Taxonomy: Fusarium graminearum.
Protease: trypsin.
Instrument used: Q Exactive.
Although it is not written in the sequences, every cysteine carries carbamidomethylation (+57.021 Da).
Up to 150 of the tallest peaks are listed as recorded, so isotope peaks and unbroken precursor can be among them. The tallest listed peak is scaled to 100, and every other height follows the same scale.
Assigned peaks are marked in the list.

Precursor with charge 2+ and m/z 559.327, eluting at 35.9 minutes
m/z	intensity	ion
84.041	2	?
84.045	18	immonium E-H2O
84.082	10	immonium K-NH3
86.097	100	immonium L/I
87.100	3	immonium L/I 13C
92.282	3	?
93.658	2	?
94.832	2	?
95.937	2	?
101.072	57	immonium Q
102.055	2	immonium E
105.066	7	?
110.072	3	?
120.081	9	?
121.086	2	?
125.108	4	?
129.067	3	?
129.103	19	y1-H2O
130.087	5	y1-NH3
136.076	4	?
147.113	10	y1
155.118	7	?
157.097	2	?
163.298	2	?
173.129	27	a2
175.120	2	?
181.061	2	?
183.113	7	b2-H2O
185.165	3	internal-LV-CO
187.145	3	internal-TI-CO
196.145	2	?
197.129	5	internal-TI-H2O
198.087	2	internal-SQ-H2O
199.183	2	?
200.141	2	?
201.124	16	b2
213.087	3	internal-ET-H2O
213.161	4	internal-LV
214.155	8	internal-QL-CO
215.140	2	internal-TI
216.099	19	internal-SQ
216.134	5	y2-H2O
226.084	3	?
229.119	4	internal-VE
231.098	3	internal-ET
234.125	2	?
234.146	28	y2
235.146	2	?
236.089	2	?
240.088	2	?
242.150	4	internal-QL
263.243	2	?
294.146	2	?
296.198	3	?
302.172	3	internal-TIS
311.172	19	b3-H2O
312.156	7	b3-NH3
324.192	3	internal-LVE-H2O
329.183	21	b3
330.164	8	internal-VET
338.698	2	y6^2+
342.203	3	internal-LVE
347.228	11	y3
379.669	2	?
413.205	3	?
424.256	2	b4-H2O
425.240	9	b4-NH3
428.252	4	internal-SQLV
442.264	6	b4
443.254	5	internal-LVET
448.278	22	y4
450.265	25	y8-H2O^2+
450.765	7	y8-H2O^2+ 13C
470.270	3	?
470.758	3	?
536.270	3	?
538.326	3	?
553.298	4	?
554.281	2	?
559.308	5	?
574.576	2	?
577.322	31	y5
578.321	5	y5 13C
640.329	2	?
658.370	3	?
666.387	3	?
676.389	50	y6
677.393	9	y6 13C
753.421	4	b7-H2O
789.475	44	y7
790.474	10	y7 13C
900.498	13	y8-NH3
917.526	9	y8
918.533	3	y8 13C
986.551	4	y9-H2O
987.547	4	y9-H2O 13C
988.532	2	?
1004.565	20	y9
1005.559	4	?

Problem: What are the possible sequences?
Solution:
#1 LSQLVETISK - almost certain, 99%

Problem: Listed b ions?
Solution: b2, b3 and b4.